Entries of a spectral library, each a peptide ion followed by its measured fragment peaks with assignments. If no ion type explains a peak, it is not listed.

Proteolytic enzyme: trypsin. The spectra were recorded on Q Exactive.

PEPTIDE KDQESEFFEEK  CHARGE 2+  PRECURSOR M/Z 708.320
102.055(94) "Imm-E"
120.081(477) "Imm-F"
129.102(999) "y1-H2O"
130.086(306) "y1-NH3"
147.112(422) "y1"
226.117(70) "b2-H2O"
244.128(108) "b2"
258.145(388) "y2-H2O"
276.153(182) "y2"
387.184(189) "y3-H2O"
405.194(72) "y3"
552.265(265) "y4"
864.372(72) "b7"
Probability: 99%

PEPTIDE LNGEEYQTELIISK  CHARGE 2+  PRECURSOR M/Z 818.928
101.071(157) "Imm-Q"
102.056(312) "Imm-E"
129.103(584) "y1-H2O"
130.086(263) "y1-NH3"
136.076(351) "Imm-Y"
147.113(442) "y1"
159.077(79) "GE-CO internal"
172.072(328) "NG internal"
173.129(147) "IS-CO internal"
183.114(448) "IS-H2O internal"
187.072(351) "GE internal"
200.139(93) "a2"
201.123(67) "IS internal"
211.108(413) "b2-NH3"
228.135(570) "b2"
230.113(147) "QT internal"
231.098(129) "TE internal"
234.145(999) "y2"
243.133(121) "EL internal"
285.156(383) "b3"
292.129(109) "YQ internal"
301.113(258) "NGE internal"
316.115(195) "GEE internal"
344.182(294) "TEL internal"
347.230(467) "y3"
430.156(112) "NGEE internal"
457.263(218) "TELI internal"
460.314(162) "y4"
472.238(149) "QTEL internal"
573.398(147) "y5"
702.436(101) "y6"
803.483(421) "y7"
914.526(110) "y8-NH3"
931.543(189) "y8"
Probability: 99%

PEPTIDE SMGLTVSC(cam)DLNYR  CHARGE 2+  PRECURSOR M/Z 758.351
104.053(20) "Imm-M"
136.076(999) "Imm-Y"
175.119(37) "y1"
191.085(94) "a2"
219.080(84) "b2"
276.101(103) "b3"
565.308(18) "y4"
840.366(30) "y6"
927.395(187) "y7"
1026.457(49) "y8"
1127.515(134) "y9"
Probability: 99%

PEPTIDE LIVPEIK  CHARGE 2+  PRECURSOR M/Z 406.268
102.055(14) "Imm-E"
129.102(279) "y1-H2O"
130.086(184) "y1-NH3"
147.112(331) "y1"
169.133(66) "VP-CO internal"
197.128(129) "VP internal"
199.107(111) "PE-CO internal"
199.180(999) "a2"
215.139(36) "EI-CO internal"
227.102(666) "PE internal"
227.174(339) "b2"
242.185(57) "y2-H2O"
243.133(13) "EI internal"
260.196(540) "y2"
308.160(24) "VPE-H2O internal"
326.170(224) "VPE internal"
340.186(219) "PEI internal"
371.228(101) "y3-H2O"
389.238(20) "y3"
439.254(71) "IVPE internal"
468.278(12) "y4-H2O"
486.291(723) "y4"
567.348(32) "y5-H2O"
585.362(362) "y5"
698.445(23) "y6"
Probability: 99%